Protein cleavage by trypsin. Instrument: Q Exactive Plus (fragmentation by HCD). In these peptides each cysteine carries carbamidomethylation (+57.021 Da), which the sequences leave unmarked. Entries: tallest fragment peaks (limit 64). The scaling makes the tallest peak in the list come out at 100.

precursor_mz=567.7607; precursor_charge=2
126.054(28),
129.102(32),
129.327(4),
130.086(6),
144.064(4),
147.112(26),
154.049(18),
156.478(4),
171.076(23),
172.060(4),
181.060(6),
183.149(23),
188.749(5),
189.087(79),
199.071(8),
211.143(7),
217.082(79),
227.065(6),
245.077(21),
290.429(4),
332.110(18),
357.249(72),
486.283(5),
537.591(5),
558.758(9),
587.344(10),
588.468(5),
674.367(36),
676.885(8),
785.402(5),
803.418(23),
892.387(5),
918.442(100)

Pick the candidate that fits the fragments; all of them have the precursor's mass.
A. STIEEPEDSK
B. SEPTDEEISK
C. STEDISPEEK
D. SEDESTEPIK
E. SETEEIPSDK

Choice D, SEDESTEPIK. b and y ions matched: 2 for A, 3 for B, 2 for C, 9 for D and 3 for E.

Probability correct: 99%
Peak annotations: y1-H2O 129.102, y1-NH3 130.086, y1 147.112, int PI-CO 183.149, a2 189.087, b2-H2O 199.071, int PI 211.143, b2 217.082, int ED-H2O 227.065, int ED 245.077, b3 332.110, y3 357.249, y4 486.283, parent-H2O^2+ 558.758, y5 587.344, y6 674.367, y7-H2O 785.402, y7 803.418, y8 918.442